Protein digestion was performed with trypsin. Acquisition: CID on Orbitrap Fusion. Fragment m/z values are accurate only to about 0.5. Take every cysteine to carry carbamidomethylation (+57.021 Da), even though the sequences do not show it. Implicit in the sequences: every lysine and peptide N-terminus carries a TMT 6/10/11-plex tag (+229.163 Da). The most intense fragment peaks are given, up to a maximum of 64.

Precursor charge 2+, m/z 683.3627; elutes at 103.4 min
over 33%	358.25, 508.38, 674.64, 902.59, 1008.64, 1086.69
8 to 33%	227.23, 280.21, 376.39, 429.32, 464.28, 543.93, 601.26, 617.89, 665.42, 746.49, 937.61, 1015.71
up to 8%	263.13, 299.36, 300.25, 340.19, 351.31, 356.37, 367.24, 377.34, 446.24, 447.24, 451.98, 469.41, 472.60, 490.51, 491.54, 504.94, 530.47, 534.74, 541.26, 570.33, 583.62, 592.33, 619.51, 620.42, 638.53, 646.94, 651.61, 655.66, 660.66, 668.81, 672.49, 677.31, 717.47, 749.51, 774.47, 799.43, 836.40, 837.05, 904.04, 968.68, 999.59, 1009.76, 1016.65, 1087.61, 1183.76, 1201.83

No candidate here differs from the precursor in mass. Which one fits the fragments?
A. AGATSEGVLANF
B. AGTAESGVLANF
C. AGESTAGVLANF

A fits best.

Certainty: very high, 99%
Peak labels: 263.13: y2-NH3, 280.21: y2, 351.31: y3, 358.25: b2, 429.32: b3, 446.24: y4-H2O, 447.24: y4-NH3, 464.28: y4, 530.47: b4, 620.42: y6, 674.64: p-H2O^2, 746.49: b6, 749.51: y7, 902.59: b8, 937.61: y9, 1008.64: y10, 1009.76: y10+i, 1015.71: b9, 1016.65: b9+i, 1086.69: b10, 1087.61: b10+i, 1183.76: b11-NH3